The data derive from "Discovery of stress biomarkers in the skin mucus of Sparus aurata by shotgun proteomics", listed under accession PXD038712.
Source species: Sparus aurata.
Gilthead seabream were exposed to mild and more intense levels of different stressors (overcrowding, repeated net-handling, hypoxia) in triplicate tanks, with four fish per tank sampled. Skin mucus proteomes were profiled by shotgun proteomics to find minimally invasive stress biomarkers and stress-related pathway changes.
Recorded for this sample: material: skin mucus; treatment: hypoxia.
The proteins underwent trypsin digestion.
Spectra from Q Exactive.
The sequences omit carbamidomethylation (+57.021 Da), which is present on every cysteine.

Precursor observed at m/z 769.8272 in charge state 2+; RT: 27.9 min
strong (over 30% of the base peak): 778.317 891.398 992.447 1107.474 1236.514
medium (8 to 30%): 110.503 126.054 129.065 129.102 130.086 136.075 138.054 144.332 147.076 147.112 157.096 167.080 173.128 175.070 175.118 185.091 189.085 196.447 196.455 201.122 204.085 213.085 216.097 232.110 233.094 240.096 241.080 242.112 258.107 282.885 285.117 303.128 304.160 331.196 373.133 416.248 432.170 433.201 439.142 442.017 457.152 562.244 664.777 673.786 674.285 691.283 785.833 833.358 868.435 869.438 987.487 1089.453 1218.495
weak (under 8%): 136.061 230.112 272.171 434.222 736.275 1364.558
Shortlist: {"SSQEDTLSEEEER": "99%"}
Intensity explained: 55% | Organism: Sparus aurata | Neutral mass: 1537.640 Da | Order not fixed by the main ion series: none
Fragment ions: y_6+ at 778.317 | y_9+ at 1107.474 | y_10+ at 1236.514 | y_8+ at 992.447 | y_7+ at 891.398 | y_1+ at 175.118 | int. QE at 258.107 | y_4+ at 562.244 | int. LS-CO at 173.128 | int. QED at 373.133 | y_5+ at 691.283 | int. SQ at 216.097 | y_10-H2O+ at 1218.495 | a_2+ at 147.076 | int. LS at 201.122 | y_2+ at 304.160 | b_2+ at 175.070 | b_3-H2O+ at 285.117 | y_3+ at 433.201 | y_9-H2O+ at 1089.453 | b_4+ at 432.170 | b_3+ at 303.128 | y_11-H2O++ at 673.786 | int. QE-H2O at 240.096 | int. QE-CO at 230.112